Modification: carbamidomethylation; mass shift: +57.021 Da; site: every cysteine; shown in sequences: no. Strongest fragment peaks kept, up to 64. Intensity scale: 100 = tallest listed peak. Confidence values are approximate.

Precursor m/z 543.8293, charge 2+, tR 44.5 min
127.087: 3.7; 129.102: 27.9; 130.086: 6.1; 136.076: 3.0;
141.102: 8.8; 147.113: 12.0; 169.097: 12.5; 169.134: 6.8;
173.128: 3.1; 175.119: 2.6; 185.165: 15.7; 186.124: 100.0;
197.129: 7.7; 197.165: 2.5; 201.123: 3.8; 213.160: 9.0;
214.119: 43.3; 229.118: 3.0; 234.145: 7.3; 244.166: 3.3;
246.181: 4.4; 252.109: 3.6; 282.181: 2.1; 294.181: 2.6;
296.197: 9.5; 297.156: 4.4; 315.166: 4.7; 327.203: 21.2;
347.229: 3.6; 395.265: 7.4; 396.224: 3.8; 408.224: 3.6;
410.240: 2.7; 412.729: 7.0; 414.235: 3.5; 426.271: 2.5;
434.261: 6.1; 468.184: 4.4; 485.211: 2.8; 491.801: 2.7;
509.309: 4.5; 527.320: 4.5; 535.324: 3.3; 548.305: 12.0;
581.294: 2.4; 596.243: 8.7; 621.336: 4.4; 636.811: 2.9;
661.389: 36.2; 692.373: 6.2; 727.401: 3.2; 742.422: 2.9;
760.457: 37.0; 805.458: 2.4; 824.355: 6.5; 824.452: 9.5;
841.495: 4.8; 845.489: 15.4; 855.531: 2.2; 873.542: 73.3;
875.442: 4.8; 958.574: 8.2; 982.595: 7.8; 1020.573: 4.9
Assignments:
mz,ion
147.11,y1 +K
234.15,y2 +S
347.23,y3 +I
434.26,y4 +S
548.31,y5 +N
661.39,y6 +L
760.46,y7 +V
873.54,y8 +L
214.12,b2 +NV
327.20,b3 +L
426.27,b4 +V
129.10,y1-H2O
130.09,y1-NH3
855.53,y8-H2O
186.12,a2
173.13,SI-CO internal
185.17,VL-CO internal
201.12,SI internal
213.16,VL internal
297.16,LNS-H2O internal
315.17,LNS internal
414.24,VLNS internal
Plausible peptides:
- NVLVLNSISK (prob. 90%)
- NVLVINSISK (prob. 5%)
PTMs: none
Chemical formula: C48H87N13O15
Precursor error: -0.4 ppm
Bonds covered: 8 of 9
Residues the ladder does not order: N1-V2

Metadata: Species in the dataset: Sulfurospirillum multivorans and Sulfurospirillum cavolei NBRC 109482. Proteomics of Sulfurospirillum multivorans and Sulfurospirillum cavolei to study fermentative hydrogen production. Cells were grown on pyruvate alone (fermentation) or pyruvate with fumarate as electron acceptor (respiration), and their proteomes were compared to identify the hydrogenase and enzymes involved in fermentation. Sample details: material: cells; extract: crude extract, short SDS gel cleanup. Digestion protease: trypsin. Acquired on Orbitrap Fusion with HCD.